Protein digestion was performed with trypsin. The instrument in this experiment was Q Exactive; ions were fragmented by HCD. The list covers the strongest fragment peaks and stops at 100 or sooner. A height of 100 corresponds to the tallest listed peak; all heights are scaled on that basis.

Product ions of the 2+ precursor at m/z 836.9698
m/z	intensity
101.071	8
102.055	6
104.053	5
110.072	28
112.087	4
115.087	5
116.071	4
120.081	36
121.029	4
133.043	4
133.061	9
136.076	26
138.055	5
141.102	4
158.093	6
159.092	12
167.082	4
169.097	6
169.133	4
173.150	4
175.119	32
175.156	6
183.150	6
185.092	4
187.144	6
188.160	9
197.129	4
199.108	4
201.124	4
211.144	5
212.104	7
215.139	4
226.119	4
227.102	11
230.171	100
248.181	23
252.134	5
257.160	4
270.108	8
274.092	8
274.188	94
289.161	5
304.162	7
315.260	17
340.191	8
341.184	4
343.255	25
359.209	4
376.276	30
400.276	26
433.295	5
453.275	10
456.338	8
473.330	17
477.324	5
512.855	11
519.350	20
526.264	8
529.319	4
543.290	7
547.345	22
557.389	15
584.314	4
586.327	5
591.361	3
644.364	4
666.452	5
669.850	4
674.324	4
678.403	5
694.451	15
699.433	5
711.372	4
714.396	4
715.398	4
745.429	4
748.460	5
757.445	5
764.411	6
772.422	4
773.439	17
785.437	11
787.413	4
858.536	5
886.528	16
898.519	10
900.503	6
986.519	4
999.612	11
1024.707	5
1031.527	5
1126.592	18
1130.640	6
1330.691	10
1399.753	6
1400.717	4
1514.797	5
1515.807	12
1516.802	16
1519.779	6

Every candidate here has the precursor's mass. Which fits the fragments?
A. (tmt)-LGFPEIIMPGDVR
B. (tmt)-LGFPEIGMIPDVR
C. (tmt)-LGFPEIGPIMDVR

(tmt)-LGFPEIIMPGDVR, option A. Matching b and y ions: 16 for A, 12 for B and 12 for C.

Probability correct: 0.99
Identified fragments: imm(E) 102.06; imm(M) 104.05; imm(R-NH3) 112.09; imm(F) 120.08; y(1)-NH3 158.09; y(1) 175.12; whole tag 230.17; y(2)-NH3 257.16; PGD internal 270.11; y(2) 274.19; a(1) 315.26; b(1) 343.26; b(2) 400.28; PEII internal 453.28; a(3) 519.35; y(5)-NH3 526.26; y(5) 543.29; b(3) 547.35; PEIIM internal 584.31; y(6) 674.32; b(5) 773.44; y(7) 787.41; a(6) 858.54; b(6) 886.53; y(8) 900.50; b(7) 999.61; y(10) 1126.59; b(8) 1130.64; y(12) 1330.69; b(11) 1399.75